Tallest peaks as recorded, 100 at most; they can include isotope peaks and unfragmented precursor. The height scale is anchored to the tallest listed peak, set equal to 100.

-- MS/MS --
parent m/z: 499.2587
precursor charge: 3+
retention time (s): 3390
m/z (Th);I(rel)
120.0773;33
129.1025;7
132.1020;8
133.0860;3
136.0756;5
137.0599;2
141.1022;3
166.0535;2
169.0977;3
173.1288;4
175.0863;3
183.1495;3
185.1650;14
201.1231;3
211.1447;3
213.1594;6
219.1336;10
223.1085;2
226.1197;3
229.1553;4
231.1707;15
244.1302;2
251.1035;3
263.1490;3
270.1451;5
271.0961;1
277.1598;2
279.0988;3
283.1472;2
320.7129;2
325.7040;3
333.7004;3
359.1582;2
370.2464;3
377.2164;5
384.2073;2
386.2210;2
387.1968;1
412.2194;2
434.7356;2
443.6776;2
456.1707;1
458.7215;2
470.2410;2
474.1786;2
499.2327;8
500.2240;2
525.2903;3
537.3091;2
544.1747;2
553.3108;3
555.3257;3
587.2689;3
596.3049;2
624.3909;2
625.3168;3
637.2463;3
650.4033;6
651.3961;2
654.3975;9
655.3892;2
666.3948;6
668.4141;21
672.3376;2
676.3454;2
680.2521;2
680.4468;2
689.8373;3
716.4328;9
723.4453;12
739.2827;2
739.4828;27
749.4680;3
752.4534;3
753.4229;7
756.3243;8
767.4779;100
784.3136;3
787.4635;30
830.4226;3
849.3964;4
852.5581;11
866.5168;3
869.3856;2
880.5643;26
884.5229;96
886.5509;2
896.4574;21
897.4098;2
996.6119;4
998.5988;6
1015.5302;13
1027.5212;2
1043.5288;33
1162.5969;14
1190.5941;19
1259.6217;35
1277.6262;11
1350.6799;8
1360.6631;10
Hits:
- RPRDLEEFFSTV (confidence 99%)
Modifications: none
Calculated monoisotopic mass: 1494.7467 Da
Bond coverage: 7 of 11
Protein: RNA-binding protein 39 (RBM39, Q14498)
Protein positions: 165-176
Order not fixed by the main ion series: R1-D4, L5-E6
Annotated peaks:
219.1336 y2
525.2903 b4
263.1490 b4(2+)
384.2073 b6(2+)
896.4574 b7
1043.5288 b8
1190.5941 b9
1277.6262 b10
689.8373 b11(2+)
201.1231 y2-18
1259.6217 b10-18
1360.6631 b11-18
1015.5302 a8
1162.5969 a9

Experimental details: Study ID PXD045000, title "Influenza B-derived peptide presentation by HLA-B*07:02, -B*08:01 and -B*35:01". Source species: Homo sapiens. Keep in mind that nobody digested this sample with a protease before measuring it. Acquired on Q Exactive.